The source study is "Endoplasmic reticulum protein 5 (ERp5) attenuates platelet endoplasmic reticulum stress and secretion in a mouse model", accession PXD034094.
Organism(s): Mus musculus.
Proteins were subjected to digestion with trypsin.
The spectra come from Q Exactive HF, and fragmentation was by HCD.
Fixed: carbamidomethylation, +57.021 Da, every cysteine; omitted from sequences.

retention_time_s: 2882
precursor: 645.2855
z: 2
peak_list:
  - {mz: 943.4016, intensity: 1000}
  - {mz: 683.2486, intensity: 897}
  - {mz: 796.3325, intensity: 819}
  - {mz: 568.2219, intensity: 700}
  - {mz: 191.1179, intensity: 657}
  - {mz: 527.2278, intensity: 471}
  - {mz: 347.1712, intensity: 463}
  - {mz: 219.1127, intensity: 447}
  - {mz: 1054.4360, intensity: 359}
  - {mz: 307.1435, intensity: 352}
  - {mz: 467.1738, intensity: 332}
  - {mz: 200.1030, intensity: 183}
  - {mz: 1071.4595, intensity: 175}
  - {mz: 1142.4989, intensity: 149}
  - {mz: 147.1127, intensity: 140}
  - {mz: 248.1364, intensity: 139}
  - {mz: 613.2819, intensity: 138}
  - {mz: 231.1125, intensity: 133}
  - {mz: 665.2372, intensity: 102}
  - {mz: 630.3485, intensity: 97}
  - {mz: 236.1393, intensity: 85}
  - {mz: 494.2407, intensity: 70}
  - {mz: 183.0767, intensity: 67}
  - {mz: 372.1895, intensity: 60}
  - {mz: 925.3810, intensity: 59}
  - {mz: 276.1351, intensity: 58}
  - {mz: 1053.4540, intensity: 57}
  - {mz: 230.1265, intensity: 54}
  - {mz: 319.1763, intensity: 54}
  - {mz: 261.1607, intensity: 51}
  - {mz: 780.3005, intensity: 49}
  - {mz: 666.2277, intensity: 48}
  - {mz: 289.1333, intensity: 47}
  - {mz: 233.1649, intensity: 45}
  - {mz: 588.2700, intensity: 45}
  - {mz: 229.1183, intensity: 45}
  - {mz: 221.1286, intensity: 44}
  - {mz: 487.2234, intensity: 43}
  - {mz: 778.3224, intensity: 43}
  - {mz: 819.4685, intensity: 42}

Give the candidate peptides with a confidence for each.
FAQFLDTCCK
How sure: 0.99

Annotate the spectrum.
* 147.11 = y1
* 191.12 = a2
* 200.10 = internal AQ
* 219.11 = b2
* 229.12 = internal LD
* 233.16 = internal FL-CO
* 261.16 = internal FL
* 276.14 = internal QF
* 289.13 = y2-H2O
* 307.14 = y2
* 319.18 = a3
* 347.17 = b3
* 467.17 = y3
* 494.24 = b4
* 527.23 = y8-H2O^2+
* 568.22 = y4
* 665.24 = y5-H2O
* 666.23 = y5-NH3
* 683.25 = y5
* 778.32 = y6-H2O
* 796.33 = y6
* 943.40 = y7
* 1053.45 = y8-H2O
* 1054.44 = y8-NH3
* 1071.46 = y8
* 1142.50 = y9

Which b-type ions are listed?
b2, b3 and b4.

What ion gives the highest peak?
The ion observed at m/z 943.4016 is y7. It represents the last 7 residues (FLDTCCK), charge 1+.